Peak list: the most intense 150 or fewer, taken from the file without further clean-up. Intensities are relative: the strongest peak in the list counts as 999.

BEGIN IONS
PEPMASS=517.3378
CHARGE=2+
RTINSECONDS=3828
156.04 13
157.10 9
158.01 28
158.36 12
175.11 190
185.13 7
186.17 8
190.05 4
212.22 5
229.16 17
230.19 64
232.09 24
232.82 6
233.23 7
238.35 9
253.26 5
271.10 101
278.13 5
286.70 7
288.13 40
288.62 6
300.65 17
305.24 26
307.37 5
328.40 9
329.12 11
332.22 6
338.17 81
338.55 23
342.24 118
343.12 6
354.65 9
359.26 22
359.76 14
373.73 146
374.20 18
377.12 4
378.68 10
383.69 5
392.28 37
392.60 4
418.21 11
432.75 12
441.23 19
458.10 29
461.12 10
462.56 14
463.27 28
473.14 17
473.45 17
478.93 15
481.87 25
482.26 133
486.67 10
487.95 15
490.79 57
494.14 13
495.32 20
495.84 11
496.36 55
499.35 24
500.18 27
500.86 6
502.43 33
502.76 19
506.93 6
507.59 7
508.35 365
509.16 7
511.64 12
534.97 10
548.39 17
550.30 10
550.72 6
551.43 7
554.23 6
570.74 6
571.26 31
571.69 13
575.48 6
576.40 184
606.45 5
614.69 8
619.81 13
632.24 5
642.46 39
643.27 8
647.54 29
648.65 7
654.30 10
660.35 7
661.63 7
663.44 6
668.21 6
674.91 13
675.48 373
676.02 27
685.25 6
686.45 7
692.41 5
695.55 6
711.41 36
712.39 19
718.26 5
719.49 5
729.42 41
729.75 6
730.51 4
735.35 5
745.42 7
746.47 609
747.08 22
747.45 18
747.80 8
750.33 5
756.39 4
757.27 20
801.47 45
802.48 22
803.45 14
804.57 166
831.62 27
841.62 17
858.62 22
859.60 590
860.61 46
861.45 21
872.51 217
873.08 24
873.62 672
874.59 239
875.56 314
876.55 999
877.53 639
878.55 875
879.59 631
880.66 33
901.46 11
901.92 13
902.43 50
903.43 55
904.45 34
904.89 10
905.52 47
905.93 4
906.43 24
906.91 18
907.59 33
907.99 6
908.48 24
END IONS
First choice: [+304.2071]-SALVALR
How sure: 0.99
Formula: C40[13C]7H85N11[15N]2O12
Share of listed intensity explained: 27%
Bond coverage: 6 of 6
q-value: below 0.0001
Measured neutral mass: 1032.661 Da
Residues whose order the peaks leave open: none
Explained peaks:
175.11  y1
288.13  y2
342.24  y3-NH3
359.26  y3
392.28  b1
463.27  b2
508.35  p-H2O++
576.40  b3
642.46  y6
643.27  y6 iso1
675.48  b4
746.47  b5
831.62  a6
859.60  b6
860.61  b6 iso1

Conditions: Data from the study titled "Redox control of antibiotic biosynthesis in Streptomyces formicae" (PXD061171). The analysed material came from Streptomyces formicae. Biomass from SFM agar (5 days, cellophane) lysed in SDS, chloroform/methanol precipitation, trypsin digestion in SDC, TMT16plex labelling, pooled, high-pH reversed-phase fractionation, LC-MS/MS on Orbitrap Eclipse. Experimental condition: material: whole-cell biomass; medium: SFM agar; time: 5 days growth. The protein sample was treated with trypsin for digestion. Precursors were fragmented using CID; instrument: Orbitrap Eclipse. Fragments were measured at unit resolution, so match them within 0.5 m/z.